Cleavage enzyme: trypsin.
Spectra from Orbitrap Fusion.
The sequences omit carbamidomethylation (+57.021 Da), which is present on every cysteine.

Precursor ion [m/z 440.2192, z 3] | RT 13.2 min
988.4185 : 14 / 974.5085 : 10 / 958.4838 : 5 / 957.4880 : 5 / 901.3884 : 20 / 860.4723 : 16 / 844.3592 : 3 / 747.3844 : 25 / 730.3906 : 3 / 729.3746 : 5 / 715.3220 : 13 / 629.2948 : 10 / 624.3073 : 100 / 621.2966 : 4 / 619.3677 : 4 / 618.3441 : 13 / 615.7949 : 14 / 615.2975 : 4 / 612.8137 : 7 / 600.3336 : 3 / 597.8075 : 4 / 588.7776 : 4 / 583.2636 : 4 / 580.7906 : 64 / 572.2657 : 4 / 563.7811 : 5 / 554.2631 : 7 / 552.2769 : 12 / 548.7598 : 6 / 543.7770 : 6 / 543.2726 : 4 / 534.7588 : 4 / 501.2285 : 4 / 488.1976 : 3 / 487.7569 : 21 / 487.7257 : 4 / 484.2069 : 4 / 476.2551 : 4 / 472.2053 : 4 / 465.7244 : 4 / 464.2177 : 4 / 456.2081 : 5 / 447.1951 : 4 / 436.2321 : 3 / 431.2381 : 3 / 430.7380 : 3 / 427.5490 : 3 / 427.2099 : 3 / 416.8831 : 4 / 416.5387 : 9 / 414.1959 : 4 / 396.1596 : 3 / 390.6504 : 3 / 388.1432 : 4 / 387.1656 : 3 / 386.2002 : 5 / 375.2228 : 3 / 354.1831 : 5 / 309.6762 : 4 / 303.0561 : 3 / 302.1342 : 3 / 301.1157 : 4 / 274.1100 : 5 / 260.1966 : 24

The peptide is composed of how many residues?
It contains 12 residues.

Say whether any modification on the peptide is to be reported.
No reportable modification.

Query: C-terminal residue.
K, lysine.

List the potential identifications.
ASGENLEDKDIK - 99%

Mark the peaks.
260.1966 [y2] | 301.1157 [internal-GEN] | 309.6762 [y5++] | 375.2228 [y3] | 388.1432 [internal-SGEN] | 414.1959 [internal-GENL] | 416.5387 [y11+++] | 430.7380 [y7++] | 431.2381 [y7++ M+1] | 472.2053 [internal-NLED] | 487.7569 [y8++] | 488.1976 [internal-EDKD] | 543.2726 [y9-H2O++] | 543.7770 [y9-H2O++ M+1] | 552.2769 [y9++] | 554.2631 [b6-H2O] | 572.2657 [b6] | 580.7906 [y10++] | 600.3336 [y5-H2O] | 615.2975 [y11-H2O++] | 615.7949 [y11-NH3++] | 618.3441 [y5] | 624.3073 [y11++] | 729.3746 [y6-H2O] | 747.3844 [y6] | 860.4723 [y7] | 957.4880 [y8-NH3] | 958.4838 [y8-NH3 M+1] | 974.5085 [y8]